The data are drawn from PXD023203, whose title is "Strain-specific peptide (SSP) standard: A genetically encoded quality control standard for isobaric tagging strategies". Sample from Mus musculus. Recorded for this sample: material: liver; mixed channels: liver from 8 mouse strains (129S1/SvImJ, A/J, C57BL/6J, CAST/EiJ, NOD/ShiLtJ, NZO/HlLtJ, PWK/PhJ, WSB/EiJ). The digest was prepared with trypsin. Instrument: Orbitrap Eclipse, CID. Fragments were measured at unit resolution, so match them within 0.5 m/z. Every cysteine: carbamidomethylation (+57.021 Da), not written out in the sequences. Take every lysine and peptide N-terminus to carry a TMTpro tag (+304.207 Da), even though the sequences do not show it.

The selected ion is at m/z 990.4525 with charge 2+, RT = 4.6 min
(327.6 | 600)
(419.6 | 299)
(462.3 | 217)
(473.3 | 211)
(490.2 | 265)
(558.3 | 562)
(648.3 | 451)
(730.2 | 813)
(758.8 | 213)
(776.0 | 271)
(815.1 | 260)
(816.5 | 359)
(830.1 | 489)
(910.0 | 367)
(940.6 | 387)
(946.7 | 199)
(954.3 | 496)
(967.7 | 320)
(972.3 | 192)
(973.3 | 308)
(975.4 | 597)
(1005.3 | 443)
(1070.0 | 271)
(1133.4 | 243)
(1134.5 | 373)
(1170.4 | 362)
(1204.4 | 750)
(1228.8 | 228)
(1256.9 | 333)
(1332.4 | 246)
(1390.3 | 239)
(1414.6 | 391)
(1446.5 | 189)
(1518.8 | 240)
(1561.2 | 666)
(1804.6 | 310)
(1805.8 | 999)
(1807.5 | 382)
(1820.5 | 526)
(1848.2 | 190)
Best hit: GGAGTQGGDEAQGQGDDR, probability 99%
Elemental formula: C70[13C]7H123N25[15N]2O34
Mass error: +0.2 ppm
Matched intensity: 30%
Taxon: Mus musculus
Observed mass: 1978.890 Da
Fragment annotation: y9 at 975.4, y12 at 1204.4, y13 at 1332.4, b3 at 490.2, b5 at 648.3, b9 at 1005.3, b10 at 1134.5, b14 at 1518.8, b17 at 1805.8, a3 or y4 at 462.3